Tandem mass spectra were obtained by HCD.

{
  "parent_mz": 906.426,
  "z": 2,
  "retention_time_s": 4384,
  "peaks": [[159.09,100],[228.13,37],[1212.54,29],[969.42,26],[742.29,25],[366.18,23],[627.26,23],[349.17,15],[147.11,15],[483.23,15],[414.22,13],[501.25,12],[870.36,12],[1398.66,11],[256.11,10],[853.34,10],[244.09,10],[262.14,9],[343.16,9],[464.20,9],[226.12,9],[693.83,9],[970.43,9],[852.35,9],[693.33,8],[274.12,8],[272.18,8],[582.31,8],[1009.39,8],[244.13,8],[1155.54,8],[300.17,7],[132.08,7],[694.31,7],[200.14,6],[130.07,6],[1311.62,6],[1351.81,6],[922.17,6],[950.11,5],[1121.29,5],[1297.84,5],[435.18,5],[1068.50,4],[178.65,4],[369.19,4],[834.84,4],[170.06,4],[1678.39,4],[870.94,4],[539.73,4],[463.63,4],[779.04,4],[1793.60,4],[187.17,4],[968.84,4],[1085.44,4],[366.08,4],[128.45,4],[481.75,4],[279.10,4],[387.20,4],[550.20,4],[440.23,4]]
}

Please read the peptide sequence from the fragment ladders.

For precursor m/z 906.426 and charge 2+: neutral mass 1810.837 Da.

y series (read from the C-terminus; start 19.018, water plus a proton):
y1 147.11: +128.09 = K
y2 262.14: +115.03 = D
y3 349.17: +87.03 = S
y4 464.20: +115.03 = D
y5 627.26: +163.06 = Y
y6 742.29: +115.03 = D
y7 870.36: +128.07 = Q
y8 969.42: +99.06 = V
y9 1068.50: +99.08 = V
y10 1155.54: +87.04 = S
y11 1212.54: +57.00 = G
y12 1311.62: +99.08 = V
y13 1398.66: +87.04 = S
Between the last y ion and the whole peptide (MH+): 413.18 = an unread stretch

b ladder, read from the N-terminal end, beginning with a proton (1.007):
b2 228.13: +227.12 = a gap that fits A + R, or L/I + N, or Q + V (order open)
b3 414.22: +186.09 = W
b4 501.25: +87.03 = S

These singly charged ions give only part of the sequence: (227.12 Da)WSVGSVVQDYDSDK.

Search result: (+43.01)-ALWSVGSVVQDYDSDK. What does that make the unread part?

Gap 227.12 -> (+43.01)-AL (227.127)
Calculated mass 1810.837 Da; observed 1810.837 Da.

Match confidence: 99%
Peak assignments:
m/z 147.11: y1
m/z 159.09: imm W
m/z 200.14: a2
m/z 228.13: b2
m/z 244.09: internal-QD
m/z 244.13: y2-H2O
m/z 256.11: internal-WS-H2O
m/z 262.14: y2
m/z 272.18: internal-LW-CO
m/z 274.12: internal-WS
m/z 279.10: internal-DY
m/z 300.17: internal-LW
m/z 343.16: internal-VQD
m/z 349.17: y3
m/z 369.19: internal-LWS-H2O
m/z 387.20: internal-LWS
m/z 414.22: b3
m/z 464.20: y4
m/z 483.23: b4-H2O
m/z 501.25: b4
m/z 582.31: b5-H2O
m/z 627.26: y5
m/z 742.29: y6
m/z 852.35: y7-H2O
m/z 853.34: y7-NH3
m/z 870.36: y7
m/z 969.42: y8
m/z 1068.50: y9
m/z 1155.54: y10
m/z 1212.54: y11
m/z 1311.62: y12
m/z 1398.66: y13